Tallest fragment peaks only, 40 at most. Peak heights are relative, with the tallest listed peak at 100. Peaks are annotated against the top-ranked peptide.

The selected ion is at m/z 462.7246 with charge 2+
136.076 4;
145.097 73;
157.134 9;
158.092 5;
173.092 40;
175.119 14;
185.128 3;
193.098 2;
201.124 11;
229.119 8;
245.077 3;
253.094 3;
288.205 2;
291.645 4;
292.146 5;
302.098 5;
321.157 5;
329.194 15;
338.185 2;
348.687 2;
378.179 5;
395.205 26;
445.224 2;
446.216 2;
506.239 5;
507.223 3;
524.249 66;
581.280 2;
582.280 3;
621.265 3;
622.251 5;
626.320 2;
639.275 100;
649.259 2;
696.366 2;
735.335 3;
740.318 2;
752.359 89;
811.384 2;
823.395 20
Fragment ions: 136.076: imm(Y) | 145.097: a_2 | 157.134: internal-AI-28 | 158.092: y_1-17 | 173.092: b_2 | 175.119: y_1 | 185.128: internal-AI | 201.124: internal-ID-28 | 229.119: internal-ID | 245.077: internal-DE | 302.098: internal-DEG | 321.157: y_2-17 | 338.185: y_2 | 378.179: y_3-17 | 395.205: y_3 | 506.239: y_4-18 | 507.223: y_4-17 | 524.249: y_4 | 621.265: y_5-18 | 622.251: y_5-17 | 639.275: y_5 | 735.335: y_6-17 | 752.359: y_6 | 823.395: y_7
Peptide matches:
1. TAIDEGYR (99%)
Modified residues: none; Molecular formula: C39H61N11O15; Theoretical neutral mass: 923.4349 Da; Share of listed intensity explained: 91%; Backbone bonds with an ion: 7 of 7; From protein: Aldo-keto reductase family 1 member D1 (Akr1d1, Q8VCX1); Organism: Mus musculus

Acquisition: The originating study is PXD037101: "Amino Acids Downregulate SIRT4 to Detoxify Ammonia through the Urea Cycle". The biological source of the sample is Mus musculus. Recorded for this sample: material: liver; extract: carbamyl-lysine peptide immunoenrichment. enzyme=trypsin. MS instrument: Orbitrap Fusion Lumos | fragmentation: HCD.